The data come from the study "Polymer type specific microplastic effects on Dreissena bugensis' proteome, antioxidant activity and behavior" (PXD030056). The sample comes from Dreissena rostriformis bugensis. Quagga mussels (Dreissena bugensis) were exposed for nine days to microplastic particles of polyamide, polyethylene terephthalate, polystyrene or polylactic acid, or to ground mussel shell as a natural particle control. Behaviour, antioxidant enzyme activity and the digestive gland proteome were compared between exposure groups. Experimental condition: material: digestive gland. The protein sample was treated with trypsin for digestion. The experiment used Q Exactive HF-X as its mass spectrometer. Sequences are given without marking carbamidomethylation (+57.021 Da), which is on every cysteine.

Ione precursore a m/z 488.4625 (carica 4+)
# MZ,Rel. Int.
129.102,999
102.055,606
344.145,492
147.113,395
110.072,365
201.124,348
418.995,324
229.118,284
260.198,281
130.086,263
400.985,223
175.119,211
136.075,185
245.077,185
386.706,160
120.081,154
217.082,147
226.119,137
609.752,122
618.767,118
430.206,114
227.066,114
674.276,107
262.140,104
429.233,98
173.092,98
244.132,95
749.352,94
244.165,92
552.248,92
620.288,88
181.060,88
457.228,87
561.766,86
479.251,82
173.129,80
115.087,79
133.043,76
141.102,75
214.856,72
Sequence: VEDLEEDDDEDKEKDK (probable, 90%)
Modified residues: none; Chemical formula: C78H123N19O39; Monoisotopic mass: 1949.8226 Da; Bonds covered: 6 of 15; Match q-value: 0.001; From protein: Histidine kinase/HSP90-like ATPase domain-containing protein (DPMN_094843, A0A9D4L5F0); Location: 249-264; Stretches of unproven order: V1-E2, D7-K14
Peak labels: 102.055 (imm(E)), 129.102 (y1-18), 130.086 (y1-17), 147.113 (y1), 201.124 (a2), 229.118 (b2), 244.132 (y2-18), 262.140 (y2), 344.145 (b3), 429.233 (a4), 457.228 (b4), 552.248 (y9-18^2), 618.767 (y10^2), 674.276 (y11-18^2)